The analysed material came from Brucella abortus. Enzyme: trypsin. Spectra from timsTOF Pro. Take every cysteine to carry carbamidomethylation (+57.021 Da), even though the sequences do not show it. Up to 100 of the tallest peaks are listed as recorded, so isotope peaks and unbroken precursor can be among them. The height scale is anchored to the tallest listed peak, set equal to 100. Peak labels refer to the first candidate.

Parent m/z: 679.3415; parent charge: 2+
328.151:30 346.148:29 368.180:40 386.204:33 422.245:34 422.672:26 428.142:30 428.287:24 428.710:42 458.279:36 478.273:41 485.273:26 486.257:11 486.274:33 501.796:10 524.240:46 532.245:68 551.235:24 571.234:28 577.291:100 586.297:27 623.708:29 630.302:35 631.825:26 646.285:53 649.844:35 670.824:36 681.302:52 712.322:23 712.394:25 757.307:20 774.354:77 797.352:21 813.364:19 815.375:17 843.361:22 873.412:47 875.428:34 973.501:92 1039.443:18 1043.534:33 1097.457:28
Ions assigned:
mz,ion
532.25,y4
646.29,y5 +N
774.35,y6 +Q
873.41,y7 +V
1043.53,y9 +AV
586.30,y10 2+ +Q
386.20,b4
485.27,b5 +V
712.39,b7 +VQ
577.29,y10-H2O 2+
670.82,precursor-NH3 2+
Matches:
1. SVQAVVQNQDNR (confidence 99%)
Formula: C54H92N20O21
Matched intensity: 36%
Protein: Cobaltochelatase subunit CobN (cobN, Q57CJ2)
Stretches of unproven order: S1-V2, Q9-R12